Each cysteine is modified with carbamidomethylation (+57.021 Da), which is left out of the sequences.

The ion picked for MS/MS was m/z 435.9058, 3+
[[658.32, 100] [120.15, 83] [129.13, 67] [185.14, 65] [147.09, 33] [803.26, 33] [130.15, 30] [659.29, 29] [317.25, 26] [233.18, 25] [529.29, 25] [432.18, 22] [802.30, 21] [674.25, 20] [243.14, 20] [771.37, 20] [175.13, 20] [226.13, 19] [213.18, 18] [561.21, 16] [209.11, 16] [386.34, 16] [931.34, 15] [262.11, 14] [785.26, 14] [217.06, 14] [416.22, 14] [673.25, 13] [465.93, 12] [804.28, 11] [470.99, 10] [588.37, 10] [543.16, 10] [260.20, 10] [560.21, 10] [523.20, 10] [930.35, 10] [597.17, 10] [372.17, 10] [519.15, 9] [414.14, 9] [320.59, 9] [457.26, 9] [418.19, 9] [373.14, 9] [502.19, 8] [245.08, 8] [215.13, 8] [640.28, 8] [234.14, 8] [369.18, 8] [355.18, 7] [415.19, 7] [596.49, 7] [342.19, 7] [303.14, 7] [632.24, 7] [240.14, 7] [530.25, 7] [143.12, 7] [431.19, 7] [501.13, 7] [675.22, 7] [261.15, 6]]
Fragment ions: 147.09: y1 +K | 260.20: y2 +I | 317.25: y3 +G | 432.18: y4 +N(+0.98) | 561.21: y5 +E | 674.25: y6 +I | 803.26: y7 +E | 931.34: y8 +K | 523.20: y9(2+) +N | 597.17: y10(2+) +F | 632.24: b5 | 129.13: y1-18 | 414.14: y4-18 | 233.18: a2 | 120.15: immonium F | 675.22: y6 M+1 | 804.28: y7 M+1
Assignment: IFNKEIEN(+0.98)GIK
Posterior probability: 0.99
Modifications: deamidation on N8
Error: -1.6 ppm
Intensity explained: 36%
Precursor neutral mass: 1304.696 Da

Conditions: The specimen is from Plasmodium berghei anka. The sample: strain: ANKA; extract: anti-HA co-immunoprecipitation. Fragment m/z values are accurate only to about 0.5.